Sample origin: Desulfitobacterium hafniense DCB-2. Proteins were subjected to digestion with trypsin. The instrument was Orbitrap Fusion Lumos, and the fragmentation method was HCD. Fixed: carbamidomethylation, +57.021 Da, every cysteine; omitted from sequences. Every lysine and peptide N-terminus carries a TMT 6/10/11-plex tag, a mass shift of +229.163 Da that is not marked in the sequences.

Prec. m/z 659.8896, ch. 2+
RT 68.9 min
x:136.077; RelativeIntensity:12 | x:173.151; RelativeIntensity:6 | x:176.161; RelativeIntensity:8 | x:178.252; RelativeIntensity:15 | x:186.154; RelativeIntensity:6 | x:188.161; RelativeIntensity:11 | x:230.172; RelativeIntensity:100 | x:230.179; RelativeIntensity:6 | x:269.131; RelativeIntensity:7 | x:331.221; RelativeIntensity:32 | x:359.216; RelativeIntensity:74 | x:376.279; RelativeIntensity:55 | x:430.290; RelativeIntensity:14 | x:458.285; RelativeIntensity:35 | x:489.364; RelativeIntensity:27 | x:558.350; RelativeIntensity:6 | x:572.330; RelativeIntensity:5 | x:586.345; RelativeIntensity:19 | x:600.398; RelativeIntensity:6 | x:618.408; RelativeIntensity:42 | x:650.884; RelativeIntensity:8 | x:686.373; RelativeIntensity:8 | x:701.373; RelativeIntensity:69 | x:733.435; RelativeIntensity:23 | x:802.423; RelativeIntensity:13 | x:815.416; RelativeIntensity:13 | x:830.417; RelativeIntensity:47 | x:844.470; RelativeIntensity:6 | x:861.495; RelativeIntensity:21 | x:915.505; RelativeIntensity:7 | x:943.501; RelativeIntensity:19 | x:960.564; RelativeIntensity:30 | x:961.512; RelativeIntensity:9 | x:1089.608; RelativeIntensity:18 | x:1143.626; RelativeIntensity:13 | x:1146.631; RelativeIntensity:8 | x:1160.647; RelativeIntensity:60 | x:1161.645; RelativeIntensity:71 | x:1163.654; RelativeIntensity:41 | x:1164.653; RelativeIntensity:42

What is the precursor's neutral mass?
The value is 1317.765 Da, the product of (m/z − 1.00728) and 2.

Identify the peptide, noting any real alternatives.
EVQDELK
How sure: 99%

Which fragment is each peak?
230.172 = tag ion, 331.221 = a1, 359.216 = b1, 376.279 = y1, 430.290 = a2, 458.285 = b2, 489.364 = y2, 558.350 = a3, 586.345 = b3, 600.398 = y3-18, 618.408 = y3, 650.884 = precursor-18(2+), 701.373 = b4, 733.435 = y4, 802.423 = a5, 830.417 = b5, 844.470 = y5-17, 861.495 = y5, 915.505 = a6, 943.501 = b6, 960.564 = y6

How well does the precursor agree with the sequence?
theoretical_mz=659.8846; error=+7.6 ppm.

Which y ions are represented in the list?
y1, y2, y3, y4, y5 and y6.